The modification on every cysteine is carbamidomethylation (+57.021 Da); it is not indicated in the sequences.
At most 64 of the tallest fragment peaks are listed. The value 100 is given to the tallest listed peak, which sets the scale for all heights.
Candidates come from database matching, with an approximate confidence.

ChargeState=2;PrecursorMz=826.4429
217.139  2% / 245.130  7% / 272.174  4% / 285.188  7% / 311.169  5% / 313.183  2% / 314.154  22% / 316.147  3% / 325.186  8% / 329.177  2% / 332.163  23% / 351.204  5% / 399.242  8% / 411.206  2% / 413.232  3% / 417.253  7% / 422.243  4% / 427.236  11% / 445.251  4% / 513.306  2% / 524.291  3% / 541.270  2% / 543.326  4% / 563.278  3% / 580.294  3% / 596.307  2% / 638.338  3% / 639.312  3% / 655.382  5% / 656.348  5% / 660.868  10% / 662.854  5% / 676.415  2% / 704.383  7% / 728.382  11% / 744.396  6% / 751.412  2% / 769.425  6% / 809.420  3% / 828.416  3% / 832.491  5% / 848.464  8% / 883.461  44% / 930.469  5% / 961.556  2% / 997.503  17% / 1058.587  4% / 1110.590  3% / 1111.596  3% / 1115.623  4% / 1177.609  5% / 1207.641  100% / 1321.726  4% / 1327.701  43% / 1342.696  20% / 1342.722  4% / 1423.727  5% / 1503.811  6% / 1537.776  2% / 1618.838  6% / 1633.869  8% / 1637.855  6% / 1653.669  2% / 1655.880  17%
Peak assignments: [(272.174, "y2"), (543.326, "y5"), (883.461, "y8"), (997.503, "y9"), (1110.590, "y10"), (1207.641, "y11"), (660.868, "y12²⁺"), (704.383, "y13²⁺"), (245.130, "b2"), (332.163, "b3"), (445.251, "b4"), (655.382, "b6"), (769.425, "b7"), (1503.811, "y14-NH3"), (314.154, "b3-H2O"), (427.236, "b4-H2O"), (524.291, "b5-H2O"), (751.412, "b7-H2O"), (848.464, "b8-H2O"), (217.139, "a2"), (417.253, "a4"), (325.186, "internal PLN"), (1111.596, "y10 isotope")]
Peptide call: MLSLPLNPENTGLPR, secure, 99%
PTMs: none; Theoretical neutral mass: 1650.8763 Da; Intensity explained: 56%; Backbone bonds with an ion: 8 of 14; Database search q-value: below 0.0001; Source protein: Octanoyltransferase (lipB, A0A0H3C8M0); Protein's organism: Caulobacter vibrioides; Measured neutral mass: 1650.871 Da; Order not shown by the fragments: M1-L2, P8-N10, T11-L13, P14-R15

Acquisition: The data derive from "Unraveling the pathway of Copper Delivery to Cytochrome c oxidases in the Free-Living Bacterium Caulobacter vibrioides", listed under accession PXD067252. Sample source (organism): Caulobacter vibrioides NA1000. Experimental condition: strain: NA1000; material: whole cells. Peptides were generated by digestion with trypsin. Tandem mass spectra were obtained on timsTOF Pro.